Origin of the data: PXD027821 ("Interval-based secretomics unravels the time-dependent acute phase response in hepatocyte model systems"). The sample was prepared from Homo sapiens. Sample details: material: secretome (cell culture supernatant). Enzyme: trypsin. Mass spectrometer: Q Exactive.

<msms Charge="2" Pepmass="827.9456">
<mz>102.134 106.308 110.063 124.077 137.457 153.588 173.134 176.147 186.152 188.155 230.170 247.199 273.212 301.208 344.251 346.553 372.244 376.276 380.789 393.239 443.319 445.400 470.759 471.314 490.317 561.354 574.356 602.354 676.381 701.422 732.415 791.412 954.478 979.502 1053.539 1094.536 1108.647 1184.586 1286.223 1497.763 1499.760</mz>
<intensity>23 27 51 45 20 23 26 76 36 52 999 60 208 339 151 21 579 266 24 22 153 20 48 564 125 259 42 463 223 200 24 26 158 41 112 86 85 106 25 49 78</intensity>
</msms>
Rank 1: (tmt)-AAVMVYDDANK(tmt) (0.99)
Mass error: -2.1 ppm
Share of listed intensity explained: 86%
Backbone bonds with an ion: 10 of 10
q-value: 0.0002
Source protein: Protein enabled homolog (ENAH, Q8N8S7)
Organism: Homo sapiens
Precursor neutral mass: 1653.877 Da
What each peak is:
  230.170 tag ion
  273.212 a1
  301.208 b1
  344.251 a2
  372.244 b2
  376.276 y1
  443.319 a3
  471.314 b3
  490.317 y2
  561.354 y3
  574.356 a4
  602.354 b4
  676.381 y4
  701.422 b5
  791.412 y5
  954.478 y6
  979.502 b7
  1053.539 y7
  1094.536 b8
  1184.586 y8